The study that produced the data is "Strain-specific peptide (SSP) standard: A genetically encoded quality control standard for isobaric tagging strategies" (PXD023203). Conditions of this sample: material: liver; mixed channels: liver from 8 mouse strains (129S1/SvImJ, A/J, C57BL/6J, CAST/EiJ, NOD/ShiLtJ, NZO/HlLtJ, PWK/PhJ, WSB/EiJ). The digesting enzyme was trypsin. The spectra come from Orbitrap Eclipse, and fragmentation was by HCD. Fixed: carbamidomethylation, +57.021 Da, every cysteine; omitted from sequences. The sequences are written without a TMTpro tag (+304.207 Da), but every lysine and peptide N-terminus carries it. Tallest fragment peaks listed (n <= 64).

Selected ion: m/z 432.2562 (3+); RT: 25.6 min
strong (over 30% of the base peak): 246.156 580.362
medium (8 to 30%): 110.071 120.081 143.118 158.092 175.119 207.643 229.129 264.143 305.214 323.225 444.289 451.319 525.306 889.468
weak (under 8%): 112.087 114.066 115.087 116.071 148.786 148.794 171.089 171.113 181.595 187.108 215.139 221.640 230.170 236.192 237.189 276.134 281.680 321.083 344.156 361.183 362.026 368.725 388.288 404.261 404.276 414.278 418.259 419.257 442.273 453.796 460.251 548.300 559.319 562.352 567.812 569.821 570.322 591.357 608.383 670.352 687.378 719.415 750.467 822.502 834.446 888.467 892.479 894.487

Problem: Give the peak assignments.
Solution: 175.12 [y1]; 246.16 [y2]; 361.18 [y3]; 460.25 [y4]; 559.32 [y5]; 687.38 [y6]; 834.45 [y7]; 608.38 [b2]; 368.73 [b3++]; 418.26 [b4++]; 525.31 [b6++]; 158.09 [y1-NH3]; 229.13 [y2-NH3]; 344.16 [y3-NH3]; 670.35 [y6-NH3]; 591.36 [b2-NH3]; 719.42 [b3-NH3]; 276.13 [internal-FQ]; 112.09 [imm(R-NH3)]; 120.08 [imm(F)]; 305.21 [cleaved tag]

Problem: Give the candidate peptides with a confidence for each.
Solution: RFQVVDAR - confident, 99%